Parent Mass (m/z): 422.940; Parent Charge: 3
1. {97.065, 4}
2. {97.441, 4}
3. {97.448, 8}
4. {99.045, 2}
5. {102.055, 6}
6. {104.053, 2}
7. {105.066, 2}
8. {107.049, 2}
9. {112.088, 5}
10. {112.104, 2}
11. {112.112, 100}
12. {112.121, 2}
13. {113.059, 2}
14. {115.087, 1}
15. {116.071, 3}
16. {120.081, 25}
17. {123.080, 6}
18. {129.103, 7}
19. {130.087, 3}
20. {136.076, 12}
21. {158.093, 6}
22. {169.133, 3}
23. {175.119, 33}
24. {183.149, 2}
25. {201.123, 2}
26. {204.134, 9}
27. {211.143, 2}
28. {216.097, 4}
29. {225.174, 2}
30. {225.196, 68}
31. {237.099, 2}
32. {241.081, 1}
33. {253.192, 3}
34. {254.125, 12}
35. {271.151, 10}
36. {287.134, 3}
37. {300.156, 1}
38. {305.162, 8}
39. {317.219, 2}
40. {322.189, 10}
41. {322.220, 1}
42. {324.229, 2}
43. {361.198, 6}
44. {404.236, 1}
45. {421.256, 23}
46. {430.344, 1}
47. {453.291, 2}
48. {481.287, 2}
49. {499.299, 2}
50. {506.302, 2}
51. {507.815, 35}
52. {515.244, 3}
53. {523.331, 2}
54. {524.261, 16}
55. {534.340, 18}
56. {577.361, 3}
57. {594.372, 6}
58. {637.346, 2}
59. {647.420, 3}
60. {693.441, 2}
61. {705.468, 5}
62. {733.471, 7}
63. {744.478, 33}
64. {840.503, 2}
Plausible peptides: {"(+26)-LINRPIIVFR": 0.80, "other": 0.20}
Precursor neutral mass: 1265.798 Da
Ion assignments: 112.09 (immonium R-NH3); 112.11 (a1); 120.08 (immonium F); 158.09 (y1-NH3); 175.12 (y1); 183.15 (int(PI-CO)); 211.14 (int(PI)); 225.20 (a2); 253.19 (b2); 271.15 (int(NR)); 305.16 (y2-NH3); 322.19 (y2); 324.23 (int(PII)); 421.26 (y3); 481.29 (int(INRP)); 499.30 (y8-NH3++); 507.82 (y8++); 523.33 (b4); 534.34 (y4); 647.42 (y5); 733.47 (b6); 744.48 (y6)

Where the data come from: Sample origin: Mus musculus. Sample conditions: material: whole brain lysate immunoprecipitate; treatment: control IgG IP; extract: gel plug in-gel tryptic digest. The enzyme used for digestion was trypsin. Instrument = Q Exactive Plus; fragmentation = HCD.